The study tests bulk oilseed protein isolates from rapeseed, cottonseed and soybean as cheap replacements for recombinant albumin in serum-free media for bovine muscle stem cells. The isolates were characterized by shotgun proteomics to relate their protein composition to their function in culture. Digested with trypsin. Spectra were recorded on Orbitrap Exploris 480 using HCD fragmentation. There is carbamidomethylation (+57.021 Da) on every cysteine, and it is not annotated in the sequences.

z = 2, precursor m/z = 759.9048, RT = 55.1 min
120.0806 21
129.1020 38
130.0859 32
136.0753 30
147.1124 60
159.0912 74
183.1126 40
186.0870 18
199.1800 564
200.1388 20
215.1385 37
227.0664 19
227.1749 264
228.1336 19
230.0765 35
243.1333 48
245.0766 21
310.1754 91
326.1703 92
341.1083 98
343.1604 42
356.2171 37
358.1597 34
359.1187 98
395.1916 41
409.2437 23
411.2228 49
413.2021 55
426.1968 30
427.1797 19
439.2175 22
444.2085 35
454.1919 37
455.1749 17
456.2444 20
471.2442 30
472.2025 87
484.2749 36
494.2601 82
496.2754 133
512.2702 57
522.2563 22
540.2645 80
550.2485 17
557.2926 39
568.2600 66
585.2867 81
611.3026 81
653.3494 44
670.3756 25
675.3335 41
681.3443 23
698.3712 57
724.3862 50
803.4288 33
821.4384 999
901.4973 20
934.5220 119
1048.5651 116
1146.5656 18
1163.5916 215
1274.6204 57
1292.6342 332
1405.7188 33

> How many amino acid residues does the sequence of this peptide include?
Length: 13 residues.

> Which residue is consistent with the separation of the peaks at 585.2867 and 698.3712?
Gap: 113.0845 | Match: leucine or isoleucine (L/I) | Residue mass: 113.0841

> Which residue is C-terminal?
That is lysine (K).

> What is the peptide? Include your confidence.
LLEDNLPLDSVYK (prob. 0.99)

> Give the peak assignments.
{"821.4384": "y7", "199.1800": "a2", "1292.6342": "y11", "227.1749": "b2", "1163.5916": "y10", "496.2754": "y4", "934.5220": "y8", "1048.5651": "y9", "341.1083": "int EDN-H2O", "359.1187": "int EDN", "326.1703": "int PLD", "310.1754": "y2", "472.2025": "int LEDN", "611.3026": "y5", "585.2867": "b5", "568.2600": "b5-NH3", "147.1124": "y1", "512.2702": "int PLDSV", "1274.6204": "y11-H2O", "698.3712": "b6", "413.2021": "int PLDS", "724.3862": "y6", "411.2228": "y7 2+", "243.1333": "int LE", "343.1604": "int DNL", "675.3335": "int PLDSVY", "557.2926": "a5", "129.1020": "y1-H2O", "215.1385": "int LE-CO", "356.2171": "b3", "230.0765": "int DN", "358.1597": "int LED", "1405.7188": "y12", "803.4288": "y7-H2O", "130.0859": "y1-NH3", "471.2442": "b4", "136.0753": "imm Y", "670.3756": "a6", "409.2437": "y3", "681.3443": "b6-NH3", "245.0766": "int ED", "200.1388": "int NL-CO", "228.1336": "int NL", "227.0664": "int ED-H2O", "1146.5656": "y10-NH3"}

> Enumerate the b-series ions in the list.
b2, b3, b4, b5 and b6.

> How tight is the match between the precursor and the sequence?
The theoretical m/z is 759.9061, which gives an error of -1.8 ppm.